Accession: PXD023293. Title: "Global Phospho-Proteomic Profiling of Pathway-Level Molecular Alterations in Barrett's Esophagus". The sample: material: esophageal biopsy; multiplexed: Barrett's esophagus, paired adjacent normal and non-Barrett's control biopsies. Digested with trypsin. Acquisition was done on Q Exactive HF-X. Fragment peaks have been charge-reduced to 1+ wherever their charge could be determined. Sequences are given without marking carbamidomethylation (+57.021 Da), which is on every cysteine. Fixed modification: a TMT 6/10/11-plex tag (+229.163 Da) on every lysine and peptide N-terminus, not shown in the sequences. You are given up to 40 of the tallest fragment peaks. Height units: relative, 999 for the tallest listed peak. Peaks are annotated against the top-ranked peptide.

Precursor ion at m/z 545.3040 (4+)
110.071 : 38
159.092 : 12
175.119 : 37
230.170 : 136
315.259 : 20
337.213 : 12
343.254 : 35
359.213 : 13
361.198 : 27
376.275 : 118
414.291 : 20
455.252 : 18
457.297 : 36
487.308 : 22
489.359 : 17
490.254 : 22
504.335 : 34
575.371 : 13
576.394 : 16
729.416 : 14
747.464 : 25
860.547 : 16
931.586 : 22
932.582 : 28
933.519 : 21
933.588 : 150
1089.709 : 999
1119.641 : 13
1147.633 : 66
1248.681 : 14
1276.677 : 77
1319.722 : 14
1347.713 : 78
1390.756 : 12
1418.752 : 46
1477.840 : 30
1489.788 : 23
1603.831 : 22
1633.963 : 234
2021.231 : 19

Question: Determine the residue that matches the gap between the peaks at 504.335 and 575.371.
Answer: The gap comes to 71.036. The residue that fits is alanine (A), residue mass 71.037.

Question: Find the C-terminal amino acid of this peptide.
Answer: K, that is, lysine.

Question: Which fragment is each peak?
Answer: 376.275 [y1 +K], 504.335 [y2 +Q], 575.371 [y3 +A], 455.252 [y12++++], 490.254 [b2 +ME], 1147.633 [b5 +WNK], 1276.677 [b6 +E], 1347.713 [b7 +A], 1418.752 [b8 +A], 1489.788 [b9 +A], 1603.831 [b10 +N], 487.308 [y2-NH3], 1119.641 [a5], 1248.681 [a6], 1319.722 [a7], 1390.756 [a8], 159.092 [imm. W], 230.170 [intact tag]

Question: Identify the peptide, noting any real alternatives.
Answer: MEWNKEAAANAQK
Confidence: 99%